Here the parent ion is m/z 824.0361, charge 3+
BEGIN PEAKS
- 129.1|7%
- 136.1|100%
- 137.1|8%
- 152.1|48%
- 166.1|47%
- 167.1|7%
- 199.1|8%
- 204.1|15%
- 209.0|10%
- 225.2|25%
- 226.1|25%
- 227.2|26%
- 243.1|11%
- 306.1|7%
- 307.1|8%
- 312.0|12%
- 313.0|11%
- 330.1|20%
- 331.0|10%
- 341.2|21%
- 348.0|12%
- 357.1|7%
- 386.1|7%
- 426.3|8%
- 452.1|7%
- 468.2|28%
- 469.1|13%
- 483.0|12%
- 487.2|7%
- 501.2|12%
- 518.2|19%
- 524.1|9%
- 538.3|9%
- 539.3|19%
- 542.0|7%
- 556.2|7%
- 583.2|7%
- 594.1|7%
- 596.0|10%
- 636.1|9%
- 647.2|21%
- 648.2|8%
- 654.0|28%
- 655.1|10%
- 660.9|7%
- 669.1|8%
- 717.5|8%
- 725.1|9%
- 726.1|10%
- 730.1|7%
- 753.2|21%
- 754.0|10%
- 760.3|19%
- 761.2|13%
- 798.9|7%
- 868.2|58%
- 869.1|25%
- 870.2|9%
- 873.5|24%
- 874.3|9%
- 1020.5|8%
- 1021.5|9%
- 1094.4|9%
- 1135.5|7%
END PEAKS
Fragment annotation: y2 +GK 204.1 | y5 +SNL 518.2 | y6 +E 647.2 | y7 +L 760.3 | y8 +L 873.5 | b2 +SH 225.2 | b3 +Y(ph) 468.2 | b4 +A 539.3 | b5 +D 654.0 | b6 +V 753.2 | b7 +D 868.2 | b9 +PE 1094.4 | b11++ +NQ 669.1 | b12++ +N 726.1 | y1-H2O 129.1 | y5-NH3 501.2 | b5-H2O 636.1 | y6 isotope 648.2 | b5 isotope 655.1 | b6 isotope 754.0 | b7 isotope 869.1 | y8 isotope 874.3
Sequence: SHY(ph)ADVDPENQNFLLESNLGK
Certainty: 0.95
Precursor error: +0.6 ppm
Matched intensity: 40%
Bond coverage: 14 of 20
Protein: Sodium-coupled neutral amino acid symporter 2 (Slc38a2, Q8CFE6)
Measured neutral mass: 2469.086 Da

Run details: This one is from Mus musculus. Recorded for this sample: material: endothelial cells; extract: phosphopeptide enrichment, TiO2. Acquisition was done on Orbitrap Fusion Lumos. Fragments were measured at unit resolution, so match them within 0.5 m/z.